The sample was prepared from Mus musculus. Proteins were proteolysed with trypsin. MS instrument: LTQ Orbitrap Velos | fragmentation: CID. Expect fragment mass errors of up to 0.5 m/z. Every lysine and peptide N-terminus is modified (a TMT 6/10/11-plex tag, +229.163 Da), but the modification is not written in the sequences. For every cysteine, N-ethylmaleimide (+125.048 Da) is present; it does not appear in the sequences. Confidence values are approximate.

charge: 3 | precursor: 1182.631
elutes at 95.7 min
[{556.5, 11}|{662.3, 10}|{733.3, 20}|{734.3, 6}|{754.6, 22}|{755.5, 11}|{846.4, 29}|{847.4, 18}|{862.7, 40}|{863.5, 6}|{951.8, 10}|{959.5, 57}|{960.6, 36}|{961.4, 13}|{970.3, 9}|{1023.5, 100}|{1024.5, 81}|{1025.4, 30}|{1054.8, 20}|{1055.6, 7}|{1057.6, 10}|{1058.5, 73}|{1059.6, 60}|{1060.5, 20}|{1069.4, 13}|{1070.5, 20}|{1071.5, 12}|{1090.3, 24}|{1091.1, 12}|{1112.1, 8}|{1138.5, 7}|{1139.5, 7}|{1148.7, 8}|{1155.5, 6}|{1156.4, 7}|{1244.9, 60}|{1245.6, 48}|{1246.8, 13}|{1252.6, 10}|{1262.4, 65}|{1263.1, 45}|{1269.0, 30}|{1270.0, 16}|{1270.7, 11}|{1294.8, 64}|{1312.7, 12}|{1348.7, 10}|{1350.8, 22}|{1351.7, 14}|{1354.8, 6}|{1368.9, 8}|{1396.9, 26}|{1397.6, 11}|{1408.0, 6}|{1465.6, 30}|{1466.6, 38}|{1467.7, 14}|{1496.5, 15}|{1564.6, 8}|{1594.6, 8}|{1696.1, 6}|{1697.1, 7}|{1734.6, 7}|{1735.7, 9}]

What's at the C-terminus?
R (arginine).

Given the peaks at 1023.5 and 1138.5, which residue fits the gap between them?
A difference of 115.0 is observed; it matches aspartate (D), residue mass 115.0.

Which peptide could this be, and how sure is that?
SSEEALIVPPDAVAVDCKDPGDVVPVGQR - 99%

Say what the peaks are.
754.6 (y7), 1023.5 (y10), 1138.5 (y11), 1054.8 (y17^2), 1090.3 (y18^2), 1244.9 (y21^2), 1350.8 (y23^2), 662.3 (b4), 733.3 (b5), 846.4 (b6), 959.5 (b7), 1058.5 (b8), 1155.5 (b9), 1252.6 (b10), 1262.4 (b19^2), 1396.9 (b22^2), 734.3 (b5 isotope), 755.5 (y7 isotope), 847.4 (b6 isotope), 960.6 (b7 isotope), 1024.5 (y10 isotope), 1059.6 (b8 isotope)

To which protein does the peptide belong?
Integral membrane protein 2B (Itm2b, O89051), residues 22 to 50.

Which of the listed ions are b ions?
b4, b5, b6, b7, b8, b9, b10, b19 and b22.